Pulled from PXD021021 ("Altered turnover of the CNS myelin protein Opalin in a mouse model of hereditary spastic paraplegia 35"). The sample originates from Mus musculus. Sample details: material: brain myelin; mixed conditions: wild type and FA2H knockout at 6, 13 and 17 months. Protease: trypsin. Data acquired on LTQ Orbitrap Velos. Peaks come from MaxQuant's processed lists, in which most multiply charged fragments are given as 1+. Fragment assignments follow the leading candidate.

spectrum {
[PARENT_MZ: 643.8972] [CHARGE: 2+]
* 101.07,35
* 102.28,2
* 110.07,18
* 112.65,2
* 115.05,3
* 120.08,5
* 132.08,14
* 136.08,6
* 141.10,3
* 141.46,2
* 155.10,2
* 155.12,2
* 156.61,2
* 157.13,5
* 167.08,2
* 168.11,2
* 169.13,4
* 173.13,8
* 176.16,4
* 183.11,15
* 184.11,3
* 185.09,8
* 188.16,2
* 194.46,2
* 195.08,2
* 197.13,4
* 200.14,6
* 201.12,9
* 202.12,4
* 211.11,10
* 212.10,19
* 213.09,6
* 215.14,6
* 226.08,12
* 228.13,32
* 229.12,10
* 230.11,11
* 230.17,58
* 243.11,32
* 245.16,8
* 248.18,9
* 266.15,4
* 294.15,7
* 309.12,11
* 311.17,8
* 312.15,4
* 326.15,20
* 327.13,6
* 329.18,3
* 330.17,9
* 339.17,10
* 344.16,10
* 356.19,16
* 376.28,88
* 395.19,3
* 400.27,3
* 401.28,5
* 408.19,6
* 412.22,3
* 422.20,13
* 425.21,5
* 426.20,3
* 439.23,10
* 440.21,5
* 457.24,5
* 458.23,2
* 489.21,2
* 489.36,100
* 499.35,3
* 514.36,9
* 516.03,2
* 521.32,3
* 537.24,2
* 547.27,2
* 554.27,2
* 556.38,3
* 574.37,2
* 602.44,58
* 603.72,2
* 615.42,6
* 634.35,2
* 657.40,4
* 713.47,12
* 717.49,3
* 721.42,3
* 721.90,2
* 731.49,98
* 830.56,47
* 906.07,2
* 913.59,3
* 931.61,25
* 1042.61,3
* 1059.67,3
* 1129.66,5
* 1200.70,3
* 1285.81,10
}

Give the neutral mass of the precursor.
M = (m/z − 1.00728) × 2 = 1285.780 Da.

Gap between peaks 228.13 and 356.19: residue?
The step is 128.06; glutamine (Q) has residue mass 128.06 and matches it.

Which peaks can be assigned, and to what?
[(376.28, "y1 +K(+229.16)"), (489.36, "y2 +L"), (602.44, "y3 +I"), (731.49, "y4 +E"), (830.56, "y5 +V"), (931.61, "y6 +T"), (1059.67, "y7 +Q"), (228.13, "b2 +IN"), (356.19, "b3 +Q"), (457.24, "b4 +T"), (713.47, "y4-H2O"), (913.59, "y6-H2O"), (211.11, "b2-NH3"), (339.17, "b3-NH3"), (439.23, "b4-H2O"), (440.21, "b4-NH3"), (200.14, "a2"), (173.13, "internal TV-CO"), (183.11, "internal TV-H2O"), (201.12, "internal TV"), (202.12, "internal QT-CO"), (212.10, "internal QT-H2O"), (229.12, "internal VE"), (230.11, "internal QT"), (243.11, "internal NQ"), (311.17, "internal QTV-H2O"), (312.15, "internal TVE-H2O"), (326.15, "internal NQT-H2O"), (329.18, "internal QTV"), (330.17, "internal TVE"), (344.16, "internal NQT"), (458.23, "internal QTVE"), (101.07, "imm(Q)"), (230.17, "tag ion")]

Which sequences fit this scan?
1. INQTVEILK(+229.16)	99%

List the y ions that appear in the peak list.
y1, y2, y3, y4, y5, y6 and y7.